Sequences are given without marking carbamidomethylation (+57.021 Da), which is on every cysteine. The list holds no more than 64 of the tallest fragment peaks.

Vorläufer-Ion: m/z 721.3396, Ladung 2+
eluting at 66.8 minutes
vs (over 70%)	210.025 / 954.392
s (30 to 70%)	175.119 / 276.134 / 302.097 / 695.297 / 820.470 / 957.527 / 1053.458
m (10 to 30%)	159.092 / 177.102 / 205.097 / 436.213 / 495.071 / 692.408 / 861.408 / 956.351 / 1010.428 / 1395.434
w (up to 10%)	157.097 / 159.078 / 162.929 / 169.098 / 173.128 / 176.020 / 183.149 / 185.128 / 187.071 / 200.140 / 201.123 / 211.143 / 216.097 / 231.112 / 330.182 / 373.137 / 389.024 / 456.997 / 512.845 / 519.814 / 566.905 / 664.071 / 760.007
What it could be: {"GFALVCVGSDSSSR": 0.99}
Modifications: only the fixed ones; Chemical formula: C59H96N18O22S; Explained intensity: 39%; Bonds covered: 7 of 13; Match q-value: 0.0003; Order not shown by the fragments: G1-F2, C6-V7, G8-D10
Assigned peaks: y9 = 954.39, b3 = 276.13, y7 = 695.30, y10 = 1053.46, y1 = 175.12, y4 = 436.21, b2 = 205.10, a2 = 177.10

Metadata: Experimental condition: organism: Carassius carassius. Proteolysis was carried out with trypsin. What were the spectra measured on? Q Exactive.